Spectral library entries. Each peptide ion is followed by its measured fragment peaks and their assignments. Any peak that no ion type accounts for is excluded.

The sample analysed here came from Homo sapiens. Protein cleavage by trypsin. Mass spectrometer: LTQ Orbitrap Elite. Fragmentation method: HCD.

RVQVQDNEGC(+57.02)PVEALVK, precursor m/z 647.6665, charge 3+
129.102	107	y1-H2O
130.086	99	y1-NH3
133.043	272	immonium C(cam)
147.112	122	y1
169.133	172	int(PV-CO)
197.128	79	int(PV)
228.134	62	int(VQ)
230.077	75	int(DN)
244.094	81	int(QD)
256.176	83	b2
326.171	148	int(PVE)
378.236	297	y7(2+)
384.237	299	b3
397.206	186	int(PVEA)
430.302	107	y4
455.306	141	a4
483.303	379	b4
485.241	166	b8(2+)
510.292	264	int(PVEAL)
559.345	188	y5
609.359	86	int(PVEALV)
611.363	377	b5
658.407	113	y6
726.392	352	b6
755.466	999	y7
840.430	288	b7
915.492	119	y8
941.479	69	a8
969.476	156	b8
972.521	159	y9
1009.471	115	b9-NH3
1026.487	263	b9
1158.529	62	a10
1186.529	100	b10
Certainty: near certain

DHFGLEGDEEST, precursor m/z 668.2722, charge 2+
120.065	909	y1
120.081	192	immonium F
189.087	726	y2-H2O
207.097	783	y2
241.082	196	int(EE-H2O)
245.076	149	int(DE)
253.093	999	b2
259.092	149	int(EE)
302.099	157	int(EGD)
400.161	584	b3
457.183	462	b4
542.274	238	a5
570.266	567	b5
699.310	673	b6
756.323	239	b7
853.338	154	b8-H2O
871.355	781	b8
972.408	195	a9
1000.399	921	b9
1101.451	154	a10
1129.443	607	b10
Certainty: near certain